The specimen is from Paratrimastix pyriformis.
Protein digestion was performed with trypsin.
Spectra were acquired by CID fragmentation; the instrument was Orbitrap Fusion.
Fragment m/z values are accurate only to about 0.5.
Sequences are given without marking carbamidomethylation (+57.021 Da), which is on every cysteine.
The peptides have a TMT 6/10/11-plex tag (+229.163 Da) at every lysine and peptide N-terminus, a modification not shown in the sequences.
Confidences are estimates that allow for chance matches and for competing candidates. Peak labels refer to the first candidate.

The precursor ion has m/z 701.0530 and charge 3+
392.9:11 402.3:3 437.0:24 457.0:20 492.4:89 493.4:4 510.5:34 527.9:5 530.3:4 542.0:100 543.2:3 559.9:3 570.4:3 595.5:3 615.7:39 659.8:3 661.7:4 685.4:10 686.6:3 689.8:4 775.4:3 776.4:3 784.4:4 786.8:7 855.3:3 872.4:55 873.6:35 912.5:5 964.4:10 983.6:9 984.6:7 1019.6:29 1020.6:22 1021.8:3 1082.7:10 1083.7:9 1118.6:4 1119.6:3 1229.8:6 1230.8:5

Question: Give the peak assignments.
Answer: y3 +NIR (402.3) | y4 +Q (530.3) | y6 +NM (775.4) | y7 +P (872.4) | y7++ (437.0) | y8 +F (1019.6) | y8++ (510.5) | y9 +V (1118.6) | y9++ (559.9) | y10++ +A (595.5) | b3 +NLL (570.4) | b4 +D (685.4) | b5 +V (784.4) | b5++ (392.9) | b6 +Q (912.5) | b6++ (457.0) | b7 +A (983.6) | b7++ (492.4) | b8 +V (1082.7) | b8++ (542.0) | b9 +F (1229.8) | b9++ (615.7) | b15++ (964.4) | y7 isotope (873.6) | b7 isotope (984.6) | y8 isotope (1020.6) | y9 isotope (1119.6) | b9 isotope (1230.8)

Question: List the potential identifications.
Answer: NLLDVQAVFPNMQNIR
Chance of being right: 0.99

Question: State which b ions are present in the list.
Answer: b3, b4, b5, b6, b7, b8, b9 and b15.